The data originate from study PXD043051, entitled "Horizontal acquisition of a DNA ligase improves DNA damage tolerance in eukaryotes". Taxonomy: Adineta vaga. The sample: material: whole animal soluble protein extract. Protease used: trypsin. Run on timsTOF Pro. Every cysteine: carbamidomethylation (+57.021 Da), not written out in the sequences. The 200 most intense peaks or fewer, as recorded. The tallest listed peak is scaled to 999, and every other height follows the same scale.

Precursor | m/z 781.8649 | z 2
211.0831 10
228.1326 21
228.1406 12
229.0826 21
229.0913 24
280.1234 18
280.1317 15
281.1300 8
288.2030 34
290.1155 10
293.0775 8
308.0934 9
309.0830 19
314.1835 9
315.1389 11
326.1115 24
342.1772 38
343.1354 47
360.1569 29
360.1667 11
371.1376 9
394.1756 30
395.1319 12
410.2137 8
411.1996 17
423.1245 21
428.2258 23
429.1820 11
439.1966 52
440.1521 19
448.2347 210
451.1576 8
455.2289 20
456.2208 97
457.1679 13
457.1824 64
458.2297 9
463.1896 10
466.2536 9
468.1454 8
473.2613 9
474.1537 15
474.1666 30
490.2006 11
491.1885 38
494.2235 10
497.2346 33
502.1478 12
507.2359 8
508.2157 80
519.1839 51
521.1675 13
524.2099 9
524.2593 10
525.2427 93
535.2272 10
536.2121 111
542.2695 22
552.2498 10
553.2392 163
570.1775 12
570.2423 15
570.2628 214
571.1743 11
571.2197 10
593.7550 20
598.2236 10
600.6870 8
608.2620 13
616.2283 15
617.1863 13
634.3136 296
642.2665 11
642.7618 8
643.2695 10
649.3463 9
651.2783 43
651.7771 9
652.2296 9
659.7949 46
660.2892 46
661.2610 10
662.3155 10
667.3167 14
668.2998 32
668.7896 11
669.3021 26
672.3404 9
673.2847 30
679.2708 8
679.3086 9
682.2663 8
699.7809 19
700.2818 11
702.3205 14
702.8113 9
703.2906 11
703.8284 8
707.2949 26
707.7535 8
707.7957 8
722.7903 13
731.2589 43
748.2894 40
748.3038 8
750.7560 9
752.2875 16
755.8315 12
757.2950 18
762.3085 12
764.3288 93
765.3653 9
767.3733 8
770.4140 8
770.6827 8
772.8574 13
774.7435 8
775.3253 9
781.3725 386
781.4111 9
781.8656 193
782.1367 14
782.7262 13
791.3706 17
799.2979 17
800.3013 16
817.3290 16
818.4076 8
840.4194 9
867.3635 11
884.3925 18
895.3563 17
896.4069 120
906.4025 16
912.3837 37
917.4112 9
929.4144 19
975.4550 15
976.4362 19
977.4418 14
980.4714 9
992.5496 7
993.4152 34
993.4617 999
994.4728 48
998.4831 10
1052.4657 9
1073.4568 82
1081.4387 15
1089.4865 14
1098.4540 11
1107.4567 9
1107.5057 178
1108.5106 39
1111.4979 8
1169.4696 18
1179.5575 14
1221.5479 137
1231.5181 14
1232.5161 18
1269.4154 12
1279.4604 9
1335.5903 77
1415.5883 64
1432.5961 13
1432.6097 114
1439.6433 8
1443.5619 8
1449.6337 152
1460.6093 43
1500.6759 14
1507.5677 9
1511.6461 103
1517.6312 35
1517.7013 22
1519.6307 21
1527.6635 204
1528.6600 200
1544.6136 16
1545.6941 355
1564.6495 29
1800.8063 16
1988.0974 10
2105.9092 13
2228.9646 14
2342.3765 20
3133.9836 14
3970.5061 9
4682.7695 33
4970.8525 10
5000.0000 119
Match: INNNNPDFWCLR (confidence 0.99)
Elemental formula: C68H99N21O20S
Calculated mass: 1561.7096 Da
Precursor mass error: +3.6 ppm
Share of listed intensity explained: 49%
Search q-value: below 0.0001
Precursor neutral mass: 1561.715 Da
Stretches of unproven order: D7-F8, L11-R12
Assigned peaks: 228.1326 b2, 229.0913 internal NN, 288.2030 y2, 314.1835 a3, 342.1772 b3, 343.1354 internal NNN, 360.1569 internal PDF, 428.2258 a4, 439.1966 b4-NH3, 448.2347 y3, 456.2208 b4, 457.1824 internal NNNN, 497.2346 y7^2, 542.2695 a5, 552.2498 b5-H2O, 553.2392 b5-NH3, 570.2628 b5, 634.3136 y4, 667.3167 b6, 668.2998 y10^2, 764.3288 b7-H2O, 772.8574 p-H2O^2, 781.8656 p^2, 896.4069 y6, 912.3837 b8-NH3, 929.4144 b8, 975.4550 y7-H2O, 976.4362 y7-NH3, 977.4418 y7-NH3 isotope, 993.4617 y7, 994.4728 y7 isotope, 1089.4865 y8-H2O, 1107.5057 y8, 1108.5106 y8 isotope, 1221.5479 y9, 1335.5903 y10, 1432.6097 y11-NH3, 1449.6337 y11